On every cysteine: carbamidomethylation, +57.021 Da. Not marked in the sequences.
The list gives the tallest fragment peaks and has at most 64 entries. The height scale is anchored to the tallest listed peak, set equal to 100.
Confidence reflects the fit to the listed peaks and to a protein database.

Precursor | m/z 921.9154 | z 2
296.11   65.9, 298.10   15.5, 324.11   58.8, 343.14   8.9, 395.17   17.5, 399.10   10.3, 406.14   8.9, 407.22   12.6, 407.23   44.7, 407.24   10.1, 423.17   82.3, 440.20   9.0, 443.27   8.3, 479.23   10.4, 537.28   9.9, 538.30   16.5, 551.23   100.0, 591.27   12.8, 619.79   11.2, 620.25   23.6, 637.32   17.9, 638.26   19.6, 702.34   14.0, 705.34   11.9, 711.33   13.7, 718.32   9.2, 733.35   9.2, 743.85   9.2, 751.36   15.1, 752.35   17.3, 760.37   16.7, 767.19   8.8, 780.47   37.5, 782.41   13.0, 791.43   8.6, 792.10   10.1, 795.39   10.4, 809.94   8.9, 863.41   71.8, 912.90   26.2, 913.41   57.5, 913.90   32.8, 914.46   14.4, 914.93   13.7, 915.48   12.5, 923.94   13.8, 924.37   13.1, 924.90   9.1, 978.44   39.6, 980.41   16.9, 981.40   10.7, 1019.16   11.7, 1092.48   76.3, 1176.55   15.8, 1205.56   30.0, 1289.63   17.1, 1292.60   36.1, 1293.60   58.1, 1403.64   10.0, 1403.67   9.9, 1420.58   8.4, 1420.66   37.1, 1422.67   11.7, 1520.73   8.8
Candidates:
1) CYVQSLNDPETEPYK | 99%
Modified residues: only the fixed ones | Chemical formula: C80H119N19O29S | Monoisotopic mass: 1841.8142 Da | Precursor mass error: +1.1 ppm | Explained intensity: 60% | Bond coverage: 9 of 14 | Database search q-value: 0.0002 | Order not fixed by the main ion series: C1-Y2, P9-E10, T11-E12, P13-K15
Annotated peaks: [(407.23, "y3"), (637.32, "y5"), (863.41, "y7"), (978.44, "y8"), (1092.48, "y9"), (1205.56, "y10"), (1292.60, "y11"), (1420.66, "y12"), (760.37, "y13++"), (324.11, "b2"), (423.17, "b3"), (551.23, "b4"), (638.26, "b5"), (751.36, "b6"), (980.41, "b8"), (1403.64, "y12-NH3"), (620.25, "b5-H2O"), (296.11, "a2"), (395.17, "a3"), (912.90, "precursor-H2O++"), (913.41, "precursor-NH3++")]

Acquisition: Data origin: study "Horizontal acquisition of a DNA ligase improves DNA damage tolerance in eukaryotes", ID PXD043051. The sample was sourced from Adineta vaga. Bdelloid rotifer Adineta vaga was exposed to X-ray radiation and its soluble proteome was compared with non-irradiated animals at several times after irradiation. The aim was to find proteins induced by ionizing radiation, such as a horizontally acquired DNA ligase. Experimental condition: material: whole animal soluble protein extract. Proteolysis was carried out with trypsin. Tandem mass spectra were obtained on timsTOF Pro.